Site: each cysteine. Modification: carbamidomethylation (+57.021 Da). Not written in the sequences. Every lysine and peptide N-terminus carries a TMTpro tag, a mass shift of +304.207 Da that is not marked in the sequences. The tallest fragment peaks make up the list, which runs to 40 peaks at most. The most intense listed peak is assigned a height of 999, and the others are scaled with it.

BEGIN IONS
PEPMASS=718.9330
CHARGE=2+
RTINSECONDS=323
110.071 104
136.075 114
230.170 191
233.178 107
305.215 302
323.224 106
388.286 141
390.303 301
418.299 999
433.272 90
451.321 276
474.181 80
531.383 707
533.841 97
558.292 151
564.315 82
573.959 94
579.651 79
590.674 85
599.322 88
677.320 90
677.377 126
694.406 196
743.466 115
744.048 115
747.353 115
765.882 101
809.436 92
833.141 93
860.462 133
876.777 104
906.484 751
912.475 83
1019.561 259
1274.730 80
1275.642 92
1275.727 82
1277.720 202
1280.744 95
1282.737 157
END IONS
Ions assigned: 305.215 = tag ion; 390.303 = a1; 418.299 = b1; 451.321 = y1; 531.383 = b2; 677.377 = y3-NH3; 694.406 = y3; 743.466 = b4; 809.436 = y4; 906.484 = y5; 1019.561 = y6
Peptide matches:
* ILPDQDK, 0.98
Formula: C52[13C]14H111N11[15N]4O19
Precursor error: -1.2 ppm
Bonds covered: 5 of 6
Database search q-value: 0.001
Protein match: Alpha-1-antichymotrypsin (SERPINA3, P01011)
Residues: 277-283
Organism: Homo sapiens
Order taken from the database: Q5-D6

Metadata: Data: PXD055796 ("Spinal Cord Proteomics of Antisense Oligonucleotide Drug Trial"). The sample was obtained from Homo sapiens. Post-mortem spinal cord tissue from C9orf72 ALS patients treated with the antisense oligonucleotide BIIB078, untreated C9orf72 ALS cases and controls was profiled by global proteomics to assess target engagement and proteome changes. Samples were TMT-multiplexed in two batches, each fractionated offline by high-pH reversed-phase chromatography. Sample details: run type: fraction series; material: spinal cord tissue; extract: high-pH reversed-phase peptide fraction; fraction: 86. The protease here was trypsin. Fragmentation was carried out by HCD, with Orbitrap Astral as the instrument.